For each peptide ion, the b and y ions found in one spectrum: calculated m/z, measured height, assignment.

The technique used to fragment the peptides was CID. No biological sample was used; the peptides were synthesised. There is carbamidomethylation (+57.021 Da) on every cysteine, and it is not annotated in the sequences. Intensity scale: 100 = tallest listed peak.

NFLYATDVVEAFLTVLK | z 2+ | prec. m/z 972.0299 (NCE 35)
359.2653 10 y3+
375.2027 15 b3+
460.3130 12 y4+
510.3104 17 y9++
538.2660 6 b4+
573.3970 17 y5+
609.3031 14 b5+
617.3581 13 y11++
703.4005 8 y13++
710.3508 15 b6+
720.4655 24 y6+
791.5026 20 y7+
825.3777 32 b7+
841.4742 100 y15++
915.0084 13 y16++
920.5452 31 y8+
924.4462 27 b8+
1019.6136 36 y9+
1023.5146 10 b9+
1118.6820 8 y10+
1152.5571 4 b10+
1223.5942 7 b11+
1233.7089 15 y11+
1334.7566 20 y12+
1370.6627 6 b12+
1405.7937 14 y13+
1483.7467 5 b13+
1568.8571 16 y14+
1584.7944 3 b14+
1681.9410 5 y15+
1683.8628 9 b15+
1796.9469 4 b16+

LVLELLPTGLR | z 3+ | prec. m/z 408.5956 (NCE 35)
144.6051 1 y2++
173.1159 1 y3++
175.1190 9 y1+
213.1598 100 b2+
272.1661 13 y5++
288.2030 1 y2+
326.2438 15 b3+
345.2245 3 y3+
385.2502 3 y7++
446.2722 2 y4+
449.7715 1 y8++
455.2864 6 b4+
506.3135 9 y9++
543.3250 6 y5+
568.3705 45 b5+
656.4090 1 y6+
681.4545 26 b6+

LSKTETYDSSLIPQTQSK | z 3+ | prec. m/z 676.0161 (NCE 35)
232.1292 1 y4++
234.1448 1 y2+
296.1585 1 y5++
329.2183 2 b3+
344.6848 18 y6++
401.2269 5 y7++
412.2134 1 b7++
430.2660 1 b4+
463.2511 3 y4+
469.7269 1 b8++
501.2849 1 y9++
513.2429 2 b9++
544.8010 1 y10++
556.7590 3 b10++
559.3086 2 b5+
591.3097 3 y5+
602.3144 1 y11++
613.3010 13 b11++
669.8430 7 b12++
683.8461 1 y12++
688.3624 100 y6+
718.3694 1 b13++
782.3987 3 b14++
798.8912 1 y14++
801.4465 15 y7+
823.4196 2 b7+
832.9225 1 b15++
849.4150 1 y15++
896.9518 2 b16++
914.5306 2 y8+
938.4465 2 b8+
956.9786 1 y17++
1001.5626 1 y9+
1025.4786 2 b9+
1088.5946 1 y10+
1112.5106 1 b10+
1203.6216 1 y11+
1225.5947 5 b11+
1338.6787 8 b12+

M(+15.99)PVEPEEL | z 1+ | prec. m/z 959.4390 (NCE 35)
344.1638 9 b3+
390.1871 2 y3+
473.2065 88 b4+
487.2399 100 y4+
570.2592 2 b5+
616.2825 33 y5+
699.3018 15 b6+
715.3509 4 y6+
812.4036 6 y7+
828.3444 51 b7+

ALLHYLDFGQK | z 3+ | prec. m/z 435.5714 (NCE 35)
138.0893 1 y2++
147.1128 1 y1+
185.1284 12 b2+
218.1394 1 b4++
240.1343 3 y4++
275.1714 1 y2+
297.6477 1 y5++
298.2125 1 b3+
299.6710 1 b5++
332.1928 5 y3+
354.1898 1 y6++
356.2130 6 b6++
413.7265 11 b7++
479.2613 8 y4+
487.2607 2 b8++
504.2509 4 y8++
515.7715 1 b9++
560.7929 100 y9++
579.8007 1 b10++
594.2882 10 y5+
598.3348 1 b5+
617.3350 8 y10++
707.3723 1 y6+
711.4188 1 b6+
826.4457 2 b7+
870.4356 4 y7+
973.5142 1 b8+
1007.4945 1 y8+
1030.5356 1 b9+

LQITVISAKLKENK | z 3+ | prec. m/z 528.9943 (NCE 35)
242.1499 85 b2+
259.6503 1 y4++
261.1557 10 y2+
316.1923 1 y5++
355.2340 13 b3+
380.2398 1 y6++
390.1983 3 y3+
415.7584 3 y7++
456.2816 5 b4+
459.2744 4 y8++
515.8164 9 y9++
534.3448 1 b10++
555.3501 2 b5+
565.3506 14 y10++
598.3923 3 b11++
615.8745 100 y11++
631.3774 4 y5+
668.4341 1 b6+
719.9351 9 b13++
736.4457 38 y13++
755.4662 1 b7+
759.4723 2 y6+
826.5033 2 b8+
830.5094 1 y7+
917.5414 3 y8+
954.5983 3 b9+
1030.6255 1 y9+
1067.6823 1 b10+
1129.6940 1 y10+
1195.7772 1 b11+
1230.7416 1 y11+
1343.8257 1 y12+

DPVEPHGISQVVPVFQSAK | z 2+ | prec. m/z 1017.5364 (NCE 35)
305.1819 1 y3+
312.1554 1 b3+
433.2405 1 y4+
441.1980 2 b4+
538.2507 1 b5+
580.2908 4 b11++
580.3090 4 y5+
595.3324 1 y11++
629.8250 1 b12++
675.3097 2 b6+
678.3513 1 b13++
679.3774 1 y6+
680.3852 1 y13++
732.3311 2 b7+
748.9146 7 y14++
776.4301 31 y7+
797.4410 37 y15++
801.4197 1 b15++
845.4152 8 b8+
861.9623 9 y16++
865.4490 1 b16++
875.4985 8 y8+
911.4965 7 y17++
932.4472 2 b9+
944.4836 5 b18++
960.0229 100 y18++
974.5670 5 y9+
1060.5059 1 b10+
1102.6255 2 y10+
1159.5742 5 b11+
1189.6576 15 y11+
1258.6426 16 b12+
1302.7416 2 y12+
1355.6954 1 b13+
1359.7631 7 y13+
1454.7638 2 b14+
1496.8220 1 y14+
1593.8748 5 y15+
1601.8323 1 b15+
1722.9174 1 y16+
1729.8907 1 b16+
1816.9229 1 b17+
1821.9857 1 y17+
1887.9600 1 b18+

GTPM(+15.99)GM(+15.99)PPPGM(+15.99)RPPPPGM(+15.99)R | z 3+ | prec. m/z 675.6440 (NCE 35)
256.1292 1 b3+
322.1544 1 y2+
384.1971 1 y7++
403.1646 1 b4+
460.1860 1 b5+
476.2286 1 y4+
535.7653 1 y9++
573.2814 1 y5+
607.2214 8 b6+
612.8024 4 y11++
661.3288 4 y12++
678.2989 3 b13++
704.2742 1 b7+
709.8552 100 y13++
767.3868 2 y7+
783.3729 3 y14++
801.3270 1 b8+
898.3798 1 b9+
933.9277 3 y17++
1102.4366 1 b11+
1224.5977 1 y11+
1258.5377 1 b12+

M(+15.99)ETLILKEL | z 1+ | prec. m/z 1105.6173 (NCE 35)
378.1329 10 b3+
389.2395 8 y3+
491.2170 15 b4+
502.3235 19 y4+
604.3011 52 b5+
615.4076 9 y5+
717.3851 46 b6+
728.4916 12 y6+
829.5393 30 y7+
845.4801 16 b7+
958.5819 1 y8+
974.5227 100 b8+

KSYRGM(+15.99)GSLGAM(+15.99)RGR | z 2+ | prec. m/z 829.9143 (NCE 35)
388.2415 1 y3+
527.2609 1 b10++
534.2579 1 y10++
535.2769 2 y4+
535.2987 2 b4+
562.7686 1 y11++
562.7795 1 b11++
592.3202 1 b5+
606.3140 1 y5+
640.8192 1 y12++
663.3355 1 y6+
714.3477 1 b13++
722.3508 1 y13++
739.3556 1 b6+
742.8585 7 b14++
765.8668 100 y14++
776.4196 2 y7+
796.3770 1 b7+
863.4516 1 y8+
883.4091 1 b8+
920.4731 1 y9+
996.4931 1 b9+
1053.5146 1 b10+
1067.5084 1 y10+
1124.5299 2 y11+
1124.5518 2 b11+
1271.5872 1 b12+
1427.6882 1 b13+
1443.6943 1 y13+
1484.7097 1 b14+

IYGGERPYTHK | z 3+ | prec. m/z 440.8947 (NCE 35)
147.1128 1 y1+
193.1133 1 y3++
277.1547 11 b2+
284.1717 1 y2+
323.1714 1 y5++
334.1761 1 b3+
338.6743 1 b6++
385.2194 1 y3+
387.2007 1 b7++
391.1976 1 b4+
401.2219 1 y6++
465.7432 1 y7++
494.2540 1 y8++
520.2402 1 b5+
522.7647 100 y9++
548.2827 1 y4+
587.7856 1 b10++
604.2964 27 y10++
645.3355 1 y5+
676.3413 1 b6+
801.4366 1 y6+
1037.5051 1 b9+
1044.5221 1 y9+

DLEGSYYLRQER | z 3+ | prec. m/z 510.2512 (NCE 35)
175.1190 1 y1+
229.1183 11 b2+
304.1616 1 y2+
351.2063 1 y5++
358.1609 5 b3+
415.1823 1 b4+
432.2201 1 y3+
432.7379 2 y6++
502.2144 9 b5+
514.2696 1 y7++
557.7856 4 y8++
586.2964 48 y9++
588.3212 1 y4+
613.2960 1 b10++
650.8177 100 y10++
701.4053 1 y5+
864.4686 1 y6+

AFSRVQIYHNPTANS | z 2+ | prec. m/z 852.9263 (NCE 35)
291.1299 1 y3+
306.1448 1 b3+
392.1776 1 y4+
452.2014 1 y8++
462.2459 3 b4+
483.2638 1 b8++
489.2303 36 y5+
551.7933 8 b9++
561.3143 8 b5+
603.2733 16 y6+
608.8147 41 b10++
622.3069 1 y11++
657.3411 8 b11++
689.3729 12 b6+
700.3575 1 y12++
707.8649 22 b12++
740.3322 18 y7+
743.3835 35 b13++
743.8735 35 y13++
800.4050 77 b14++
802.4570 41 b7+
817.4077 4 y14++
903.3955 27 y8+
965.5203 37 b8+
1016.4796 7 y9+
1102.5792 59 b9+
1144.5382 2 y10+
1216.6222 100 b10+
1243.6066 3 y11+
1313.6749 1 b11+
1399.7076 1 y12+
1414.7227 1 b12+
1485.7598 1 b13+
1486.7397 1 y13+